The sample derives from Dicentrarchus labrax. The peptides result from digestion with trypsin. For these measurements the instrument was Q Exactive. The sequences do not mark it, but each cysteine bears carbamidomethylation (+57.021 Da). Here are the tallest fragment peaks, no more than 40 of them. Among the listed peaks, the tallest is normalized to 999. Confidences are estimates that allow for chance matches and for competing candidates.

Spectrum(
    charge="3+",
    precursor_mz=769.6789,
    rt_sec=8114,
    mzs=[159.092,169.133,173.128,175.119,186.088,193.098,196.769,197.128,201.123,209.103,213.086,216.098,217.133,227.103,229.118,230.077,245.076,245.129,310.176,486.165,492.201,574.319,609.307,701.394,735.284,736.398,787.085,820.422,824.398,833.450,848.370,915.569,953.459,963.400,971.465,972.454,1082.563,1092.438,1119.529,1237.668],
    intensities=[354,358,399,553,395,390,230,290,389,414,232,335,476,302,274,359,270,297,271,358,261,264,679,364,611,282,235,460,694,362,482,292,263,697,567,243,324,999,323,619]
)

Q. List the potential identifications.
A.
  (pyro)-QWGHNELDEPFFTNPAMYK (99%)

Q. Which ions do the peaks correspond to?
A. 310.176: y2, 609.307: y5, 824.398: y7, 971.465: y8, 492.201: b4, 735.284: b6, 848.370: b7, 963.400: b8, 1092.438: b9, 953.459: y8-H2O, 159.092: immonium W